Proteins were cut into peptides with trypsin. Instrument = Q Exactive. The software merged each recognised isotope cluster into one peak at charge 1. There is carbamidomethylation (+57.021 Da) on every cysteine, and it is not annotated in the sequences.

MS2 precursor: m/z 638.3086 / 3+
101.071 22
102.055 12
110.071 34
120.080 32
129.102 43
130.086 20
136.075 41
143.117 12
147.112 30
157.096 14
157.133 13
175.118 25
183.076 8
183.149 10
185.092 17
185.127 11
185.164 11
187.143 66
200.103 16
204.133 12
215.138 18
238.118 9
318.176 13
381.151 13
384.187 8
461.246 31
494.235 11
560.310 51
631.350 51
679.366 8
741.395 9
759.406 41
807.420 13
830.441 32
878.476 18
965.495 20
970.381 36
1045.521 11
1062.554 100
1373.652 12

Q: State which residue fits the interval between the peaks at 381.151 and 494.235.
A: The separation is 113.084, consistent with leucine or isoleucine (L/I) at residue mass 113.084.

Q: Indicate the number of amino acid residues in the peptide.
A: 18 residues.

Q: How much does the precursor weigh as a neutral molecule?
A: Result 1911.904 Da; calc: (m/z − 1.00728) × 3.

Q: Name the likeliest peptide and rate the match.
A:
1) ENHIMACGGIAQAVSQAR | confident

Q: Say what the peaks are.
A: [(101.071, "immonium Q"), (102.055, "a1+"), (110.071, "immonium H"), (175.118, "y1+"), (381.151, "b3+"), (461.246, "y4+"), (494.235, "b4+"), (560.310, "y5+"), (631.350, "y6+"), (741.395, "y7-H2O+"), (759.406, "y7+"), (830.441, "y8+"), (970.381, "b9+")]